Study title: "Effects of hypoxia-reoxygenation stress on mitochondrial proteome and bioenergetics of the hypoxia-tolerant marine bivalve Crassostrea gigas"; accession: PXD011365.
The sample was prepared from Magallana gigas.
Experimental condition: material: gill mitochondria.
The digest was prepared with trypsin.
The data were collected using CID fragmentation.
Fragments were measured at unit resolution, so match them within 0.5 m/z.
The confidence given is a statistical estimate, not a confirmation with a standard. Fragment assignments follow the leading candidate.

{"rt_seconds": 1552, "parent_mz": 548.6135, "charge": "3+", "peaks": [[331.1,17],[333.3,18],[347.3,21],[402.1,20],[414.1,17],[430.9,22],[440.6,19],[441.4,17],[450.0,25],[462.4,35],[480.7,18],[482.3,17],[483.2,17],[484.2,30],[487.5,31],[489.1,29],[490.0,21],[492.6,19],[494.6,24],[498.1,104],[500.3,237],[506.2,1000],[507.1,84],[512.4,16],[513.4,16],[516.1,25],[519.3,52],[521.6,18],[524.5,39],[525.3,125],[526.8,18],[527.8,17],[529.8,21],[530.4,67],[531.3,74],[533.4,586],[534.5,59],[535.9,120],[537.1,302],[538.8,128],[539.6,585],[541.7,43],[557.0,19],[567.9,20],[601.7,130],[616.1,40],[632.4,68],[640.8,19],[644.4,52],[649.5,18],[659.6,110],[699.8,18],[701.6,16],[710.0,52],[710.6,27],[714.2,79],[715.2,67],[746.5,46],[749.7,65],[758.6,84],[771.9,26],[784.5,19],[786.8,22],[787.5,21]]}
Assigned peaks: 506.2 y14^3; 533.4 y5; 525.3 y15^3 or b6-NH3; 659.6 y12^2; 758.6 y14^2; 632.4 y6; 534.5 y5+i; 710.0 y13^2; 746.5 y7; 462.4 y4; 487.5 y9^2; 430.9 y8^2; 347.3 y3
What it could be:
- AGPTSKELNNVADAEK | almost certain, 99%
Chemical formula: C68H114N20O27 | Precursor mass error: +1.5 ppm | Intensity explained: 43% | Bonds covered: 10 of 15 | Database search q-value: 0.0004